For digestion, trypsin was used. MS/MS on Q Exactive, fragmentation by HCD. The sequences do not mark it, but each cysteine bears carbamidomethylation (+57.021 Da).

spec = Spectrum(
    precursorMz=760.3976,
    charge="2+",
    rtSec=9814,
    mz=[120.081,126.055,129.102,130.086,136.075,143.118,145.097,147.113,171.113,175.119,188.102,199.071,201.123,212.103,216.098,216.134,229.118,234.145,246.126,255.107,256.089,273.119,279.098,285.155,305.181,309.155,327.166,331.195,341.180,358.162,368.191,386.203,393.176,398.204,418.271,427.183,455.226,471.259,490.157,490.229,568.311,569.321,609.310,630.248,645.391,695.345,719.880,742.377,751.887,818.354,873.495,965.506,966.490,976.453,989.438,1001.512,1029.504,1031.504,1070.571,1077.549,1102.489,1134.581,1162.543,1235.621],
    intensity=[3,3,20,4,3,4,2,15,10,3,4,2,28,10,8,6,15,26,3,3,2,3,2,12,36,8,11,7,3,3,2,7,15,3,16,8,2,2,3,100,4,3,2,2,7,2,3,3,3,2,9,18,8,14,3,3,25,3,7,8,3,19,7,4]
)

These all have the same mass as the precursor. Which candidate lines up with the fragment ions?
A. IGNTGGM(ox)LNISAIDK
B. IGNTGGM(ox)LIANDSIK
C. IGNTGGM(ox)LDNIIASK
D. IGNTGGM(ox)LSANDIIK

C, namely IGNTGGM(ox)LDNIIASK. Matches among the b and y ions: 8 for A, 8 for B, 13 for C and 8 for D.

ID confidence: fairly high, 90%
Peak labels:
mz,ion
147.113,y1+
234.145,y2+
305.181,y3+
418.271,y4+
645.391,y6+
873.495,y8+
1077.549,y10+
1134.581,y11+
1235.621,y12+
171.113,b2+
285.155,b3+
386.203,b4+
989.438,b10+
129.102,y1-H2O+
130.086,y1-NH3+
216.134,y2-H2O+
609.310,y12-H2O++
695.345,y14-NH3++
368.191,b4-H2O+
630.248,b7-NH3+
143.118,a2+
751.887,parent-NH3++
216.098,internal-TGG
255.107,internal-GNT-H2O
273.119,internal-GNT